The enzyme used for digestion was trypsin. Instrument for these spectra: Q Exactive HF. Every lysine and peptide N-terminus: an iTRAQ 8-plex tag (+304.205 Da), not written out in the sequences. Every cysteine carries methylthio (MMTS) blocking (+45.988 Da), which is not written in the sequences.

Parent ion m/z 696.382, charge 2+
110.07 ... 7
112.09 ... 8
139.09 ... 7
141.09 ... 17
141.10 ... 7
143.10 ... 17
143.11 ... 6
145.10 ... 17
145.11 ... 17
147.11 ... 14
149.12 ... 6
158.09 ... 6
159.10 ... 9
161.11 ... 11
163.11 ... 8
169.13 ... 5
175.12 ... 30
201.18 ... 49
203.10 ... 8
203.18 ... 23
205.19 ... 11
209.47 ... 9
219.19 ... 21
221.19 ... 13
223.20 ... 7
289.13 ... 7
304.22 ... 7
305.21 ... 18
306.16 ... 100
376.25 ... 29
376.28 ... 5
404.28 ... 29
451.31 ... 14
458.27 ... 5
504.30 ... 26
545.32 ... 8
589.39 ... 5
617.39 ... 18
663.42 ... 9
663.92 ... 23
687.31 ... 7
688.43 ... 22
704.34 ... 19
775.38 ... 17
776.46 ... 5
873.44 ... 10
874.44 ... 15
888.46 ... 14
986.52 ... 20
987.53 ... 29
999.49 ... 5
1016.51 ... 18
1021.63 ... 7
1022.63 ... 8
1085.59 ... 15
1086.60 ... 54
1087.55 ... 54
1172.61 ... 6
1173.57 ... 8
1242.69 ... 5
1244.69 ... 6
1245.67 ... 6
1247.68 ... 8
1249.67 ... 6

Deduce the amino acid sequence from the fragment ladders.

With a charge of 2+, the precursor at m/z 696.382 amounts to 1390.749 Da as a neutral molecule.

Stepping through the y ions from the C-terminus, beginning from water plus a proton (19.018):
y1 175.12: +156.10 = R
y2 306.16: +131.04 = M
y? 704.34: +398.18 = an open gap
y? 775.38: +71.04 = A
y? 888.46: +113.08 = L/I
y? 1016.51: +128.05 = Q
The whole peptide (MH+) lies 375.25 above the last y ion, matching A with the terminal +304.21

b-ion series, N-terminus onward, starting at 1.007 (a proton):
b1 376.25: +375.24 = A with the terminal +304.21
b2 504.30: +128.05 = Q
b3 617.39: +113.09 = L/I
b4 688.43: +71.04 = A
b? 1086.60: +398.17 = an open gap
MH+ minus water minus the last b ion: 287.15 = tentatively M + R, or T + W, order unknown

So far the sequence reads AQLA(398.17 Da)MR, with masses in place of the unread parts. Each L may be isoleucine.

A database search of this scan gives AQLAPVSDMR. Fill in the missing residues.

398.17 Da is PVSD, whose residues add up to 398.180.
The peptide's calculated mass is 1390.755 Da.

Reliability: 99%
Interpreted peaks: Imm-R-NH3 at 112.09 | y1-NH3 at 158.09 | y1 at 175.12 | y2-NH3 at 289.13 | intact tag at 305.21 | y2 at 306.16 | b1 at 376.25 | b2 at 504.30 | a3 at 589.39 | b3 at 617.39 | y6-NH3 at 687.31 | b4 at 688.43 | y6 at 704.34 | y7 at 775.38 | y8 at 888.46 | y9-NH3 at 999.49 | y9 at 1016.51 | b8 at 1086.60